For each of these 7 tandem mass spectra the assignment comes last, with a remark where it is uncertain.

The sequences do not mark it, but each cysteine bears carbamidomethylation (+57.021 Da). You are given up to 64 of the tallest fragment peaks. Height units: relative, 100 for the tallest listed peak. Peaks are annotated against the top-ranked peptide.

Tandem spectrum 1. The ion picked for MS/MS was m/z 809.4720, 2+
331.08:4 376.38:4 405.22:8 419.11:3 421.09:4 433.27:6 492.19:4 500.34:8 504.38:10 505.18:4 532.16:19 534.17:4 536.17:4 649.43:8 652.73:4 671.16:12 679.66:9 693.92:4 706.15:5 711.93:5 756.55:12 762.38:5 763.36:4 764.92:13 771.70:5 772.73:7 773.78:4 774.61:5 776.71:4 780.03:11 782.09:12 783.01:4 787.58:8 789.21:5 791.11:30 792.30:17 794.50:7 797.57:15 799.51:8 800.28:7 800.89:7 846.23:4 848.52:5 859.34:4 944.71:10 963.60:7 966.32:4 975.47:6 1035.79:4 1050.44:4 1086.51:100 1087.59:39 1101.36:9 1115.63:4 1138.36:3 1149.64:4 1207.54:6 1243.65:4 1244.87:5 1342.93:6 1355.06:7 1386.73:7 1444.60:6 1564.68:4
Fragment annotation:
mz,ion
421.09,y3 +FVR
536.17,y4 +D
649.43,y5 +L
762.38,y6 +L
1086.51,y9 +PQV
671.16,y12++ +VGV
433.27,b4
532.16,b5 +V
405.22,a4
504.38,a5
1087.59,y9 M+1
Sequence: YLVGVPQVLLDFVR
ID confidence: 85%

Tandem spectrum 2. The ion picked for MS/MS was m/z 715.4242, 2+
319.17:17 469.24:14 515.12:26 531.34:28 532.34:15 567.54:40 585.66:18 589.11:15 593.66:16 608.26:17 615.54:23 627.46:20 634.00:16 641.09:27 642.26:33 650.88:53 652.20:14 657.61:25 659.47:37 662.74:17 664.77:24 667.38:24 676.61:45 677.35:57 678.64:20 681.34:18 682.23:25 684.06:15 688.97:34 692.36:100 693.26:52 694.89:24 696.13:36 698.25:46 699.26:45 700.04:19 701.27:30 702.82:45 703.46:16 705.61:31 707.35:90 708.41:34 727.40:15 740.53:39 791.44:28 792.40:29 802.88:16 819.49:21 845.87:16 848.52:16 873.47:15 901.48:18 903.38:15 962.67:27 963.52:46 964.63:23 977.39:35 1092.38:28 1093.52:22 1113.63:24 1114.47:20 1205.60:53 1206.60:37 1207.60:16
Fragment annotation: none
Sequence: no reliable match

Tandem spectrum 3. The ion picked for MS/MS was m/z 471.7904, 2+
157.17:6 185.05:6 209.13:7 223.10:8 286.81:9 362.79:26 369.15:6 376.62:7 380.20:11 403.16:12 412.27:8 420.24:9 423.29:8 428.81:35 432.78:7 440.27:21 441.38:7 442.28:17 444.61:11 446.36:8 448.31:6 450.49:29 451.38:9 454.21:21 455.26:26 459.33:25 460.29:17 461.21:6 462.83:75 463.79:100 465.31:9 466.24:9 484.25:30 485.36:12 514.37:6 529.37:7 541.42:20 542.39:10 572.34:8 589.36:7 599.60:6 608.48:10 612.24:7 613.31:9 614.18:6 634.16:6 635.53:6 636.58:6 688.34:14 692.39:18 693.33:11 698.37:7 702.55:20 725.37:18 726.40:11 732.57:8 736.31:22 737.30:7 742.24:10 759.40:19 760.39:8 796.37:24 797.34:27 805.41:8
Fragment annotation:
mz,ion
459.33,y4
369.15,b3 +RLV
484.25,b4 +D
612.24,b5 +Q
725.37,b6 +L
796.37,b7 +A
466.24,b4-H2O
462.83,precursor-H2O++
485.36,b4 M+1
Sequence: RLVDQLAK
ID confidence: 65%

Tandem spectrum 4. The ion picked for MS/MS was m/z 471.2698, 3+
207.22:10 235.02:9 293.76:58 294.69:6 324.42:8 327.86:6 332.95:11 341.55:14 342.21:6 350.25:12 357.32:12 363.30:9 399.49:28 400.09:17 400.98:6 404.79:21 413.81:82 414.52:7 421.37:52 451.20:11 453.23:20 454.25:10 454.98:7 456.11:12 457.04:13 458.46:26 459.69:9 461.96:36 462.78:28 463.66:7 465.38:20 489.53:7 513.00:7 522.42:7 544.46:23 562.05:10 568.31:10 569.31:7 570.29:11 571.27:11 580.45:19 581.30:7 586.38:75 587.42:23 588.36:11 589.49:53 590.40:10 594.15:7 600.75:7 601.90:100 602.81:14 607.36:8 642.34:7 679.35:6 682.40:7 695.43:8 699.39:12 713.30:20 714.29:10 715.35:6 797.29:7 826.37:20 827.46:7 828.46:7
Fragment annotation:
mz,ion
586.38,y5
293.76,y5++
699.39,y6 +L
350.25,y6++
400.09,y7++ +V
589.49,y10++ +LHE
235.02,b2 +SF
713.30,b6
357.32,b6++
826.37,b7 +L
413.81,b7++
461.96,b8++ +P
513.00,b9++ +T
568.31,y5-H2O
682.40,y6-NH3
404.79,b7-H2O++
453.23,b8-H2O++
465.38,precursor-H2O+++
587.42,y5 M+1
714.29,b6 M+1
827.46,b7 M+1
Sequence: SFLHEVLPTIQK
ID confidence: 90%

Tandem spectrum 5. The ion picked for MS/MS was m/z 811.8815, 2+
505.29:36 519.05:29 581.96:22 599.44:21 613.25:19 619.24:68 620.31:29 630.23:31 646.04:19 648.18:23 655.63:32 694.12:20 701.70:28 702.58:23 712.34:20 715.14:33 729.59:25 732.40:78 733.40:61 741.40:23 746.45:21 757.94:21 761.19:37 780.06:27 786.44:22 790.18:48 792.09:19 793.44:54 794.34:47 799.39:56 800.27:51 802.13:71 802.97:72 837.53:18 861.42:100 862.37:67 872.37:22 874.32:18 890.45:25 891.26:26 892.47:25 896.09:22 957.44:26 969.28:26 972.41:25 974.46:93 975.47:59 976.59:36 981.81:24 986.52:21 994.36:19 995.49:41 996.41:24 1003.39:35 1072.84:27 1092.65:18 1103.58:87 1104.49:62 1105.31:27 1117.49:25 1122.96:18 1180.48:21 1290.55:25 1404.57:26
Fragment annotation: none
Sequence: none found

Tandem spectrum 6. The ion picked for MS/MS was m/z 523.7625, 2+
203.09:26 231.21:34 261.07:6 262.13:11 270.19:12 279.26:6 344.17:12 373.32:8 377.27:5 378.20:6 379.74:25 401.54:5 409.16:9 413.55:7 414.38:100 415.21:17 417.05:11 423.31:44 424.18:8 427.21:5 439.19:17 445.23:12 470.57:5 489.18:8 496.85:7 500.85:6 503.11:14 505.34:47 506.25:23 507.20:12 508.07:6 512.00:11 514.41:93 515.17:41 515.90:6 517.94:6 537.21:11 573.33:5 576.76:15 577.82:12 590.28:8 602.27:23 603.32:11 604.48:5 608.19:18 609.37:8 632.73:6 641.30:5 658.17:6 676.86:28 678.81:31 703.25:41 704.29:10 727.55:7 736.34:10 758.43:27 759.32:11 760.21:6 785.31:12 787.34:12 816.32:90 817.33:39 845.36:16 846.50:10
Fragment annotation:
mz,ion
262.13,y2 +DK
377.27,y3 +D
505.34,y4 +Q
602.27,y5 +P
703.25,y6 +T
816.32,y7 +I
231.21,b2 +MV
344.17,b3 +I
445.23,b4 +T
785.31,b7 +PQD
427.21,b4-H2O
203.09,a2
514.41,precursor-H2O++
603.32,y5 M+1
704.29,y6 M+1
817.33,y7 M+1
Sequence: MVITPQDDK
ID confidence: 85%

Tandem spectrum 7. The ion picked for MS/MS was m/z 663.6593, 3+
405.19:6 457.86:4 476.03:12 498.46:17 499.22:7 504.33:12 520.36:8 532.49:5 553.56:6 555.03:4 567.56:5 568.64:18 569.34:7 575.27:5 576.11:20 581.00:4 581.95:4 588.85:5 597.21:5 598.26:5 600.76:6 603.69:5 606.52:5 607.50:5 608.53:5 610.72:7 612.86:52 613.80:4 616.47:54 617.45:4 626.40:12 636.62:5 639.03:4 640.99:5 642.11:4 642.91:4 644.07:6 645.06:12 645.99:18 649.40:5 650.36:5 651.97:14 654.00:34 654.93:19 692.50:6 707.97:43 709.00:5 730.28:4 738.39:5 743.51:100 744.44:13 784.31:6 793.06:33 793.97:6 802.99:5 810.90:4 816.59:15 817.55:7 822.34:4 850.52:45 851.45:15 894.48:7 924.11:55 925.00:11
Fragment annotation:
mz,ion
568.64,y10++
626.40,y11++ +D
707.97,y12++ +Y
743.51,y13++ +A
793.06,y14++ +V
850.52,y15++ +D
924.11,y16++ +F
616.47,y16+++
405.19,b4
504.33,b5 +V
575.27,b6 +A
738.39,b7 +Y
645.06,b12++
Sequence: AAFDVAYDNIHAFHAAQK
ID confidence: 98%

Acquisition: Biological source: Ceratopteris richardii. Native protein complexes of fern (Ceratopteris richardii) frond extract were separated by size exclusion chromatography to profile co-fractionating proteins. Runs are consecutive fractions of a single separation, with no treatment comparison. Frozen fronds powdered, extracted in Tris/NaCl/NP40 buffer, fractionated by SEC (BioSep SEC-s4000), SP3 bead digestion with trypsin, C18 desalting, Orbitrap Fusion data-dependent CID, 75 min gradient. Proteolytic enzyme: trypsin. Analysis was carried out on Orbitrap Fusion. The fragment scans are low resolution (about ±0.5 m/z).